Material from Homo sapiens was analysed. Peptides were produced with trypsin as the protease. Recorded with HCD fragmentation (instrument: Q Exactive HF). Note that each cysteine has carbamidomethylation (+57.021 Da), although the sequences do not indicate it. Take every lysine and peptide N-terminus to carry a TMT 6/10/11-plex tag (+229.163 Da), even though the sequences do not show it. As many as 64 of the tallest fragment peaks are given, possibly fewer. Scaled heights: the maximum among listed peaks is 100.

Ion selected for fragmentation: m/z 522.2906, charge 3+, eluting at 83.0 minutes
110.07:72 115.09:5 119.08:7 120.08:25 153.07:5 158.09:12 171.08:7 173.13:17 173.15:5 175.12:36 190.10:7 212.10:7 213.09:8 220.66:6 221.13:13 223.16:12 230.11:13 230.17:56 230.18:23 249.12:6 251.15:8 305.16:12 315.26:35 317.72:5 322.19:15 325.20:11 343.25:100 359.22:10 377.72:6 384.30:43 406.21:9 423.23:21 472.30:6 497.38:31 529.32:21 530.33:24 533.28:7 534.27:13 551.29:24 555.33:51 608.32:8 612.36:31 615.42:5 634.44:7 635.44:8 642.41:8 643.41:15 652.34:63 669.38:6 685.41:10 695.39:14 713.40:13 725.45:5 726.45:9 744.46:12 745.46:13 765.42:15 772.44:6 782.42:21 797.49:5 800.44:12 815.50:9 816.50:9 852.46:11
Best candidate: LPDGTSLTQTFR
Certainty: 99%
PTMs: only the fixed ones; Chemical formula: C66[13C]4H114N17[15N]O22; Calculated mass: 1563.8460 Da; Precursor error: +2.6 ppm; Explained intensity: 59%; Bonds covered: 10 of 11; Protein match: UBX domain-containing protein 1 (UBXN1, Q04323); Location: 220-231; Observed mass: 1563.850 Da
Matched peaks: b1 343.25 | y5 652.34 | intact tag 230.17 | b3 555.33 | y1 175.12 | a1 315.26 | b4 612.36 | imm(F) 120.08 | y4 551.29 | y3 423.23 | b6-H2O 782.42 | y2 322.19 | y6 765.42 | b5-H2O 695.39 | b5 713.40 | int. TQ 230.11 | int. TF-CO 221.13 | y4-NH3 534.27 | b6 800.44 | y2-NH3 305.16 | y1-NH3 158.09 | y7 852.46 | a5 685.41 | y3-NH3 406.21 | int. PD 213.09 | y4-H2O 533.28 | int. TQ-H2O 212.10 | int. TF 249.12 | a6 772.44